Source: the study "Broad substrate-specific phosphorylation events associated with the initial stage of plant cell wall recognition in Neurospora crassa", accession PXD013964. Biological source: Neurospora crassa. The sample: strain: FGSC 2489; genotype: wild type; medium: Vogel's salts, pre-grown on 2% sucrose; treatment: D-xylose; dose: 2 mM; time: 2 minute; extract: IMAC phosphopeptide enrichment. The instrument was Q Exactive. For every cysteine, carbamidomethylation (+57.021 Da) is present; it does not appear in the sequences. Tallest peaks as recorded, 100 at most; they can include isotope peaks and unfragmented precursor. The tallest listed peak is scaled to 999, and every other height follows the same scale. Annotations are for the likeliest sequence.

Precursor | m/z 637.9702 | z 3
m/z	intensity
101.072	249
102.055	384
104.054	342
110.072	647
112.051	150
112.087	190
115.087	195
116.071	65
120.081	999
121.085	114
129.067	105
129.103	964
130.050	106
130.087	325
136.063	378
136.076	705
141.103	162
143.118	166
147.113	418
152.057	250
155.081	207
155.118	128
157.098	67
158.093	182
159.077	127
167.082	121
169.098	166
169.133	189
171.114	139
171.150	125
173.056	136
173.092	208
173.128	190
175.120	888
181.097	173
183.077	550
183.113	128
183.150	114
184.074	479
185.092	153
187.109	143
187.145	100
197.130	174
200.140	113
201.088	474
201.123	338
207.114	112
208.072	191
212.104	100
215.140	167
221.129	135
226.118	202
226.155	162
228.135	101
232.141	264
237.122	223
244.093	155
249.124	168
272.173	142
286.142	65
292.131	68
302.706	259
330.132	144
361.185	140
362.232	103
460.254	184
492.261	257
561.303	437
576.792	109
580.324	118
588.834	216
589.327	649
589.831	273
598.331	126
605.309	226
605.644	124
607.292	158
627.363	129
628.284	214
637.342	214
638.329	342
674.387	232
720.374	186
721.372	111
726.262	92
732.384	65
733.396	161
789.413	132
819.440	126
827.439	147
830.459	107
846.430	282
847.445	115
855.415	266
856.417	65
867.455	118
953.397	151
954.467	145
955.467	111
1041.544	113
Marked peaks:
mz,ion
175.12,y1
561.30,y5
102.06,Imm-E
136.06,b2-17^2+
104.05,Imm-M
846.43,y8
855.42,b8-98
232.14,y2
674.39,y6
605.31,p-98^3+
628.28,b6-98
112.09,Imm-R-17
460.25,y4
158.09,y1-17
181.10,y3^2+
953.40,b8
361.19,y3
789.41,y7
605.64,p-98^3+ isotope
847.45,y8 isotope
726.26,b6
286.14,int(GDL)
856.42,b8-98 isotope
Sequence: MRVS[+79.9663]GDLNLGDITVEGR (near certain)
PTMs: phosphorylation on S4
Molecular formula: C75H131N24O30PS
Matched intensity: 25%
Precursor neutral mass: 1910.889 Da